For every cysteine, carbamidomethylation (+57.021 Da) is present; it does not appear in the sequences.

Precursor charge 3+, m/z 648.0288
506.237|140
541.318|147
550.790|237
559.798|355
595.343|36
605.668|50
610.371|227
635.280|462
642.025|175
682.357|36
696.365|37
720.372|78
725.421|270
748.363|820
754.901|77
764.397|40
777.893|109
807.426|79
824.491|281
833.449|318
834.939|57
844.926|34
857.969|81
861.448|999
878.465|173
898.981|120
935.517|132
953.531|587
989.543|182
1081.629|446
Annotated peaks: 725.42 -> y6, 824.49 -> y7 +V, 953.53 -> y8 +E, 1081.63 -> y9 +K, 541.32 -> y9++, 857.97 -> y14++, 506.24 -> b4, 635.28 -> b5 +E, 748.36 -> b6 +I, 861.45 -> b7 +I, 989.54 -> b8 +K, 559.80 -> b9++ +E, 696.37 -> b12++ +VSS, 777.89 -> b13++ +Y, 935.52 -> y8-H2O, 550.79 -> b9-H2O++, 720.37 -> a6, 833.45 -> a7, 642.03 -> precursor-H2O+++
Candidates:
#1 ARYDEIIKEVSSYLKK (confidence 0.99)
Formula: C88H144N22O27 | Monoisotopic mass: 1941.0571 Da | Error: +3.8 ppm | Intensity explained: 86% | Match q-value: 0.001 | Measured neutral mass: 1941.065 Da | Stretches of unproven order: A1-R2, Y3-D4, L14-K16

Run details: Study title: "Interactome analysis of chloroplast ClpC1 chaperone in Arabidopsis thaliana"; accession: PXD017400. Sample species: Arabidopsis thaliana. The sample: material: rosette leaf, StrepTactin affinity eluate. Enzyme used for proteolysis: trypsin. What were the spectra measured on? Q Exactive.